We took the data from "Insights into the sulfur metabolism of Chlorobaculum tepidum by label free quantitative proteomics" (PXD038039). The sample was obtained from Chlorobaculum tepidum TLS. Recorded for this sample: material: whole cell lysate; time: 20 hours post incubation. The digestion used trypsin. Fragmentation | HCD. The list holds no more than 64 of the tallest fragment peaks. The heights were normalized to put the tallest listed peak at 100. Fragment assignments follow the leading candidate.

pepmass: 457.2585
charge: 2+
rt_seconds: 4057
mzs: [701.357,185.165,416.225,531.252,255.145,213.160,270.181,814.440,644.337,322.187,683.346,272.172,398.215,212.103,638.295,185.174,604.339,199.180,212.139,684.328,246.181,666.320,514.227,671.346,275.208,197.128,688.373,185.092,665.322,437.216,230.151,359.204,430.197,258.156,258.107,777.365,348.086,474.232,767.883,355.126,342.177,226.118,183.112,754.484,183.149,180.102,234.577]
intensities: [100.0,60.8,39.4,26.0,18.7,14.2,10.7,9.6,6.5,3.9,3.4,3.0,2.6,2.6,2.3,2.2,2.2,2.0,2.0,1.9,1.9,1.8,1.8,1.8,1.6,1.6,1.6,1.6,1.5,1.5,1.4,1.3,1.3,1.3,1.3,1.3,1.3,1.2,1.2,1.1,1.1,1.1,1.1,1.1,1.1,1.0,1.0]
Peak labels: 272.172 y2, 359.204 y3, 416.225 y4, 531.252 y5, 644.337 y6, 701.357 y7, 814.440 y8, 213.160 b2, 270.181 b3, 255.145 y2-NH3, 342.177 y3-NH3, 398.215 y4-H2O, 514.227 y5-NH3, 683.346 y7-H2O, 684.328 y7-NH3, 185.165 a2, 185.092 internal-SP
Candidate peptides:
1) VIGIN[Deamidated]GSPR [high]
Modifications: deamidation on N5 | Error: -0.5 ppm | Matched intensity: 86% | Protein: NADPH-dependent FMN reductase-like domain-containing protein (CT1300, Q8KCW0) | Protein positions: 3-11 | Observed mass: 912.502 Da